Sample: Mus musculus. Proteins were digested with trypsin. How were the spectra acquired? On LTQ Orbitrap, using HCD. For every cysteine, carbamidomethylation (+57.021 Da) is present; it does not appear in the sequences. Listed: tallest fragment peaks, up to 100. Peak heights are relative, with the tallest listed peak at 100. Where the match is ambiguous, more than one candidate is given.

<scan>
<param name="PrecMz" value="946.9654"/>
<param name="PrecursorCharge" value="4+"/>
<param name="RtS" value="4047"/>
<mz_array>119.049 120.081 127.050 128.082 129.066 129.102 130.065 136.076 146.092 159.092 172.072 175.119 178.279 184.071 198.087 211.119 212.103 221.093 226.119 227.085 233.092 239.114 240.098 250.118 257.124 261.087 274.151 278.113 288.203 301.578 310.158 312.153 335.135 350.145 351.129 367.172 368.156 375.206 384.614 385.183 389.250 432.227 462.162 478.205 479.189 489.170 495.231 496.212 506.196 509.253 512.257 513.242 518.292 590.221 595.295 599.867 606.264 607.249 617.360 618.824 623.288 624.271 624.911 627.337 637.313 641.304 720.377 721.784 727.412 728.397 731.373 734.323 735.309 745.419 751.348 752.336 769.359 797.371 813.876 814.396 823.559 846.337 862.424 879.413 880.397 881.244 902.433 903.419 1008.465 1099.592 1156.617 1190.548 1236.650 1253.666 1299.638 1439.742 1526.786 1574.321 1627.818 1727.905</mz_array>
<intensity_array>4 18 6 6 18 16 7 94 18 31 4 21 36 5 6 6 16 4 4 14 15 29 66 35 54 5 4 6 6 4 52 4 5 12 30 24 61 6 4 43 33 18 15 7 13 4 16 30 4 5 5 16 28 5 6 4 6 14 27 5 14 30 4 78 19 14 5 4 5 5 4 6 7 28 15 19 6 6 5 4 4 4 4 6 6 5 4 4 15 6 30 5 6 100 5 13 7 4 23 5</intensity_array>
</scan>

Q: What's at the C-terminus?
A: It is arginine (R).

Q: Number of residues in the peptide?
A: It has 29 residues.

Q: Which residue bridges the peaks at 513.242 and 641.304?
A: Spacing 128.062 -> glutamine (Q), residue mass 128.059.

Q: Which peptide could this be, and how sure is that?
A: QQQQQQQQQQQQQQQHVTSWPGK[Biotin]QVETLR
Confidence: 90%

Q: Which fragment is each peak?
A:
159.092: immonium W
175.119: y(1)
239.114: b(2)-H2O
240.098: b(2)-NH3
257.124: b(2)
288.203: y(2)
367.172: b(3)-H2O
368.156: b(3)-NH3
385.183: b(3)
389.250: y(3)
495.231: b(4)-H2O
496.212: b(4)-NH3
509.253: internal PGK[Biotin]
513.242: b(4)
518.292: y(4)
617.360: y(5)
618.824: y(9)-NH3++
623.288: b(5)-H2O
624.271: b(5)-NH3
627.337: y(9)++
637.313: internal PGK[Biotin]Q
641.304: b(5)
720.377: y(10)++
727.412: y(6)-H2O
728.397: y(6)-NH3
745.419: y(6)
751.348: b(6)-H2O
752.336: b(6)-NH3
769.359: b(6)
879.413: b(7)-H2O
880.397: b(7)-NH3
1099.592: y(7)
1156.617: y(8)
1236.650: y(9)-NH3
1253.666: y(9)
1439.742: y(10)
1526.786: y(11)
1627.818: y(12)

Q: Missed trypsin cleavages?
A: It has none.